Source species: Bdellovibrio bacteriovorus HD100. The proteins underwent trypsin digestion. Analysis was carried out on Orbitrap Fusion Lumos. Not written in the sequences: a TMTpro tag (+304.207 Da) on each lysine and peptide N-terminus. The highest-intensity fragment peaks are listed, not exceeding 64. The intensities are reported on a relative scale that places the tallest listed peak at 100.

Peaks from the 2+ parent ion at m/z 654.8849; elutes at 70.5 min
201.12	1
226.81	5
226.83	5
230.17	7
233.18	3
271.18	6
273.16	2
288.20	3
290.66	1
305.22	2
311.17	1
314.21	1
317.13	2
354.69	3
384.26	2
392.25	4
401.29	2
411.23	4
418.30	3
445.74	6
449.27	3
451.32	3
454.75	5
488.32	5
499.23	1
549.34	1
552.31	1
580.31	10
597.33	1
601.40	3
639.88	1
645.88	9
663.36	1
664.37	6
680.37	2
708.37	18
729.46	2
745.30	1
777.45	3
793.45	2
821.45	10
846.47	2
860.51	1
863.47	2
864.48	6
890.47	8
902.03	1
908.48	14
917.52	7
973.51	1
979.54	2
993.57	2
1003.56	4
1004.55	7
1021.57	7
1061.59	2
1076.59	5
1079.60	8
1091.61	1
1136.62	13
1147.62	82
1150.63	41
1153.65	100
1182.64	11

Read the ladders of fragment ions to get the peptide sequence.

Precursor neutral mass is 1307.755 Da (m/z 654.8849, charge state 2+).

Take water plus a proton (19.018) as the start and read the y series from the C-terminus:
y2 288.20: +269.18 = a gap consistent with L/I + R
y3 401.29: +113.09 = L/I
y4 488.32: +87.03 = S
y5 601.40: +113.08 = L/I
y6 729.46: +128.06 = Q
y7 860.51: +131.05 = M
y8 917.52: +57.01 = G
Remaining mass between the last y ion and MH+: 391.24 = S with the terminal +304.21

Series: b; read from: N-terminus; start: a proton (1.007):
b1 392.25: +391.24 = S with the terminal +304.21
b2 449.27: +57.02 = G
b3 580.31: +131.04 = M
b4 708.37: +128.06 = Q
b5 821.45: +113.08 = L/I
b6 908.48: +87.03 = S
b7 1021.57: +113.09 = L/I
From the final b ion to the full peptide (MH+, water subtracted): 269.18 = a gap consistent with L/I + R

From these steps alone: SGMQLSL{269.18}. Any L could be I.

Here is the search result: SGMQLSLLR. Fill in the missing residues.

LR weighs 269.185, for the gap of 269.18.
Calculated mass 1307.756 Da; observed 1307.755 Da.

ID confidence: 0.99
Peak labels: 271.18 [y2-NH3]; 288.20 [y2]; 305.22 [cleaved tag]; 314.21 [int(LSL)]; 317.13 [int(GMQ)]; 384.26 [y3-NH3]; 392.25 [b1]; 401.29 [y3]; 449.27 [b2]; 488.32 [y4]; 552.31 [a3]; 580.31 [b3]; 601.40 [y5]; 645.88 [precursor-H2O 2+]; 680.37 [a4]; 708.37 [b4]; 729.46 [y6]; 793.45 [a5]; 821.45 [b5]; 860.51 [y7]; 890.47 [b6-H2O]; 908.48 [b6]; 917.52 [y8]; 993.57 [a7]; 1003.56 [b7-H2O]; 1021.57 [b7]